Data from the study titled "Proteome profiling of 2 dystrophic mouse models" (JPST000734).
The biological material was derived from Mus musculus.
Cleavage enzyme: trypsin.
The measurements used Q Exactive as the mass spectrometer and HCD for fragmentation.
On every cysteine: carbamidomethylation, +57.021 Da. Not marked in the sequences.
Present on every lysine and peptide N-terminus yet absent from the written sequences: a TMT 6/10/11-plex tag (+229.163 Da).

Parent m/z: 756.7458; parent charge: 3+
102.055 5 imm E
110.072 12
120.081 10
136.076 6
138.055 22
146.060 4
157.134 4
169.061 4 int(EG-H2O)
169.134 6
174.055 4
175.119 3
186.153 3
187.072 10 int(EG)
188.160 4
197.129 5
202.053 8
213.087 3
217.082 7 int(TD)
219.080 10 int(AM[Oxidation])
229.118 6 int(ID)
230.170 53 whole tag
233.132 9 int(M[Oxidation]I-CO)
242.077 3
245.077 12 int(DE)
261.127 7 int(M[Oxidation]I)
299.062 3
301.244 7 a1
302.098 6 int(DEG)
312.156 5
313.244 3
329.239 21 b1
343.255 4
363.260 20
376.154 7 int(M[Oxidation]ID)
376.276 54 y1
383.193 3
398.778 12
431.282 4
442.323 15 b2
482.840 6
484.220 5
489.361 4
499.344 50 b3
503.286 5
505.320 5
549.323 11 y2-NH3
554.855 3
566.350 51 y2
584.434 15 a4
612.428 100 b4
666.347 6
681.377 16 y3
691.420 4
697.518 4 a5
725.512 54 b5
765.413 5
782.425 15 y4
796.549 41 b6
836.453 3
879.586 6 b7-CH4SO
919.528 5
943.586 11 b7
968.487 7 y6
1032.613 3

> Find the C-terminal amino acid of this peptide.
K, that is, lysine.

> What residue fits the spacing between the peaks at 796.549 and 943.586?
The spacing comes out at 147.037. That corresponds to methionine (M) with oxidation, residue mass 147.035.

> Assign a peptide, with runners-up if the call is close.
VLGILAM[Oxidation]IDEGETDW[Trp->Kynurenin]K
Est. probability: 90%

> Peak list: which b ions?
b1, b2, b3, b4, b5, b6 and b7.

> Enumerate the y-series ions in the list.
y1, y2, y3, y4 and y6.